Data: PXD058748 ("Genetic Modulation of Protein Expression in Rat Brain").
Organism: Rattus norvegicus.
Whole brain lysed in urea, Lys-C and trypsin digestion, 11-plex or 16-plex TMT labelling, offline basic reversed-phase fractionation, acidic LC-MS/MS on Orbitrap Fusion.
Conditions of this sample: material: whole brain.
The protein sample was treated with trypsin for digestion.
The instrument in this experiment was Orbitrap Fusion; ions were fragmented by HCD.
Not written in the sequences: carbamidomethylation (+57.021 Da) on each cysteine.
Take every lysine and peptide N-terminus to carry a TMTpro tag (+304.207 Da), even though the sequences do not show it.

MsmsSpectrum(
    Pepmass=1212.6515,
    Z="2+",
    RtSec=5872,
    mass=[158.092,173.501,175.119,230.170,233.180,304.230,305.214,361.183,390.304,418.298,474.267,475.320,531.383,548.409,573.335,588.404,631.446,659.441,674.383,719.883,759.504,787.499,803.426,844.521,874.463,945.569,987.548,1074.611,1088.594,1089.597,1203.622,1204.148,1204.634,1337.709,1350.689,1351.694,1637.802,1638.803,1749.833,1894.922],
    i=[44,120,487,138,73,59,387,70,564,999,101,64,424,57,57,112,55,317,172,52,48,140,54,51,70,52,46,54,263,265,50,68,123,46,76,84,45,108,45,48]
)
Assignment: ILQQGTEFDTLAETVLADR 0.99
Monoisotopic mass: 2423.2869 Da; Cleavages seen: 17 of 18; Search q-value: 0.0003; Measured neutral mass: 2423.288 Da; Order taken from the database: A17-D18
Annotation:
158.092 y1-NH3
175.119 y1
305.214 intact tag
361.183 y3
390.304 a1
418.298 b1
474.267 y4
531.383 b2
573.335 y5
631.446 a3
659.441 b3
674.383 y6
759.504 a4
787.499 b4
803.426 y7
844.521 b5
874.463 y8
945.569 b6
987.548 y9
1074.611 b7
1088.594 y10
1089.597 y10 13C
1203.622 y11
1204.148 parent-NH3²⁺
1350.689 y12
1351.694 y12 13C
1637.802 y15